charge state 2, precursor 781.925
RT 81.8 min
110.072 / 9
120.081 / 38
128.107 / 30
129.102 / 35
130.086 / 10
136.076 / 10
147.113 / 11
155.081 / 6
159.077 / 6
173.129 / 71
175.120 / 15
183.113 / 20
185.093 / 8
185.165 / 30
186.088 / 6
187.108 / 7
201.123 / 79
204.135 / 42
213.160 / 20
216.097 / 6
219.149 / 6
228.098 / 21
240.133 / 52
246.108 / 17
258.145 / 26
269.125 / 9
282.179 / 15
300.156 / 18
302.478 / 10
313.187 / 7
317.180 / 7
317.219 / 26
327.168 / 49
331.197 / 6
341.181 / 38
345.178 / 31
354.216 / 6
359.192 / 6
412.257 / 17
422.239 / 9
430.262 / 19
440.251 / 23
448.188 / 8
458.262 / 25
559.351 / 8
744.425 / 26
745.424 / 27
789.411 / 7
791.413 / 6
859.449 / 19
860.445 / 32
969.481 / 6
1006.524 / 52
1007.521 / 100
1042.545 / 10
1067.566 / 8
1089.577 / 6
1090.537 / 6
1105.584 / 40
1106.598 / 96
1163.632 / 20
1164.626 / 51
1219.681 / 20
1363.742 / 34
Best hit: VTGSIVFDGQELLGK (almost certain, 99%)
Modifications: none
Explained intensity: 54%
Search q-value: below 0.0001
Annotated peaks: 120.081 immonium F, 129.102 y1-H2O+, 130.086 y1-NH3+, 147.113 y1+, 159.077 int(TG), 173.129 a2+, 183.113 b2-H2O+, 185.165 int(IV-CO), 186.088 int(GQ), 187.108 y2-NH3+, 201.123 b2+, 204.135 y2+, 213.160 int(IV), 228.098 int(TGS-H2O), 240.133 b3-H2O+, 246.108 int(TGS), 258.145 b3+, 317.180 a4+, 317.219 y3+, 327.168 b4-H2O+, 345.178 b4+, 359.192 int(TGSI), 440.251 b5-H2O+, 458.262 b5+, 559.351 y5+, 744.425 y7+, 859.449 y8+, 1006.524 y9+, 1105.584 y10+

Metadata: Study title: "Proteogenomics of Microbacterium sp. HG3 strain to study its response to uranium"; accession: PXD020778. The sample was taken from Microbacterium sp. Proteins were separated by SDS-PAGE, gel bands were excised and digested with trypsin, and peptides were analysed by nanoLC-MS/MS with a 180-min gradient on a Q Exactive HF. The sample was digested using trypsin. Data acquired on Q Exactive HF.